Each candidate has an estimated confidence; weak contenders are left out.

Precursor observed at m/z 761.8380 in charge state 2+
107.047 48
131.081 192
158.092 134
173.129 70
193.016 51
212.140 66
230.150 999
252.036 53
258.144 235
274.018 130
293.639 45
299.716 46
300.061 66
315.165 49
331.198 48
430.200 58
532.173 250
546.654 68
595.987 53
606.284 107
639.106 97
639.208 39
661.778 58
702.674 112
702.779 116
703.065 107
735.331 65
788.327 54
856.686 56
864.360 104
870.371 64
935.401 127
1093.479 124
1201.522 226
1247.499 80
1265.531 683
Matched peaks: 331.20: y3, 606.28: y6, 735.33: y7, 864.36: y8, 935.40: y9, 1093.48: y11, 1265.53: y13, 258.14: b2, 315.17: b3, 430.20: b4, 788.33: b8, 1201.52: y13-CH4SO, 1247.50: y13-H2O, 131.08: a1, 230.15: a2
Possible sequences: {"(+57.02)-TVGDGTAEEGAM(+15.99)SPK": "50%"}

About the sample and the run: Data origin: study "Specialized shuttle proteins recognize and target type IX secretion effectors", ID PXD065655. Organism of origin: Flavobacterium johnsoniae. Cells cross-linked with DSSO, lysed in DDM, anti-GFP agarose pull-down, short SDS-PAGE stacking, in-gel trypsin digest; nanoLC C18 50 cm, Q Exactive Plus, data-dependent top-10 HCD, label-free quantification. Conditions of this sample: strain: CJ1827 (streptomycin-resistant derivative of ATCC 17061); material: cell lysate; medium: Casitone Yeast Extract (CYE); extract: anti-GFP co-immunoprecipitation after DSSO cross-linking. The enzyme used for digestion was trypsin. These spectra were measured on Q Exactive Plus. The peak lists were processed by MaxQuant, which moves fragments of known charge to their 1+ m/z.